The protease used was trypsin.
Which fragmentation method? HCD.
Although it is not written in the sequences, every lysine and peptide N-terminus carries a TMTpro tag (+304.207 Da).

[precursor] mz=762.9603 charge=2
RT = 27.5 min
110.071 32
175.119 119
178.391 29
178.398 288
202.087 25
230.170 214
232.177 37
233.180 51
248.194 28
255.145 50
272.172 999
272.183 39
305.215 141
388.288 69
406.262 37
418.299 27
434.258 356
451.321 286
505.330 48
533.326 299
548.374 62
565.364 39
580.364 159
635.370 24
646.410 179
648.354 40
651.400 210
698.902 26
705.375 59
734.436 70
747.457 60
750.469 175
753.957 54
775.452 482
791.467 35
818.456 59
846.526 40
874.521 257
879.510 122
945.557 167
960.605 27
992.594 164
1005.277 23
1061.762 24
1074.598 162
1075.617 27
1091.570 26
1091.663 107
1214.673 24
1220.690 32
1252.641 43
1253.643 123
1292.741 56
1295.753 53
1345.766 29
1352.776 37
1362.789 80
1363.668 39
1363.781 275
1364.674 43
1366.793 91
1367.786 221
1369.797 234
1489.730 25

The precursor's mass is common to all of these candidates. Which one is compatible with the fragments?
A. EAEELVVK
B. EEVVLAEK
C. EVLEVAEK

EVLEVAEK, listed as C. b and y ions matched to peaks: 4 for A, 8 for B and 14 for C.

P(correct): 0.99
Fragment ions:
mz,ion
305.22,whole tag
406.26,a1
434.26,b1
451.32,y1
505.33,a2
533.33,b2
580.36,y2
646.41,b3
651.40,y3
747.46,a4
750.47,y4
753.96,precursor-H2O²⁺
775.45,b4
846.53,a5
874.52,b5
879.51,y5
945.56,b6
992.59,y6
1074.60,b7
1091.66,y7